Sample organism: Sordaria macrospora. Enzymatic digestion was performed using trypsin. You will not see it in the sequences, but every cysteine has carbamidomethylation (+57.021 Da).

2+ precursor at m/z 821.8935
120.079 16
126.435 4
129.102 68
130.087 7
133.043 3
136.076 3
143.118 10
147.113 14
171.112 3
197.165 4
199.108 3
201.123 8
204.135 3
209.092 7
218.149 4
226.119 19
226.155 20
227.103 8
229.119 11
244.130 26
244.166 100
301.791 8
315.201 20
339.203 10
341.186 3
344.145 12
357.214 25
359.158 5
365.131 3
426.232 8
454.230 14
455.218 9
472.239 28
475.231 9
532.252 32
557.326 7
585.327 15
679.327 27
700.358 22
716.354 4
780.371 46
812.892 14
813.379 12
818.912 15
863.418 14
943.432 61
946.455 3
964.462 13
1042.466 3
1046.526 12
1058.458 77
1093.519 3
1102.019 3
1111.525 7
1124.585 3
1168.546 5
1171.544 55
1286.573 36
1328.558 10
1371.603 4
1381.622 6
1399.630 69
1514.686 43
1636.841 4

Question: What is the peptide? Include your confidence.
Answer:
  KDLDLDYTFGCAPK: 0.99

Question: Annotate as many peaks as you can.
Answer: [(244.166, "y2"), (1058.458, "y9"), (1399.630, "b12"), (129.102, "y1-H2O"), (943.432, "y8"), (1171.544, "y10"), (780.371, "y7"), (1514.686, "y13"), (1286.573, "y11"), (532.252, "y5"), (472.239, "b4"), (679.327, "y6"), (244.130, "b2"), (357.214, "b3"), (700.358, "b6"), (315.201, "y3"), (226.155, "y2-H2O"), (226.119, "b2-H2O"), (120.079, "imm. F"), (585.327, "b5"), (812.892, "p-H2O++"), (147.113, "y1"), (454.230, "b4-H2O"), (863.418, "b7"), (964.462, "b8"), (813.379, "p-NH3++"), (344.145, "int. DLD"), (229.119, "int. DL"), (339.203, "b3-H2O"), (1328.558, "b11"), (475.231, "y4"), (455.218, "b4-NH3"), (227.103, "b2-NH3"), (201.123, "int. DL-CO"), (1111.525, "b9"), (130.087, "y1-NH3"), (557.326, "a5"), (1381.622, "b12-H2O"), (1168.546, "b10"), (136.076, "imm. Y"), (1093.519, "b9-H2O"), (946.455, "b8-H2O"), (133.043, "imm. C(cam)")]

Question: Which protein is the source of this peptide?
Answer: Calcineurin-like phosphoesterase domain-containing protein (SMACR_01344, A0A8S8ZXE6), residues 361 to 374.

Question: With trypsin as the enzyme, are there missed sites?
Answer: 1 (after K1).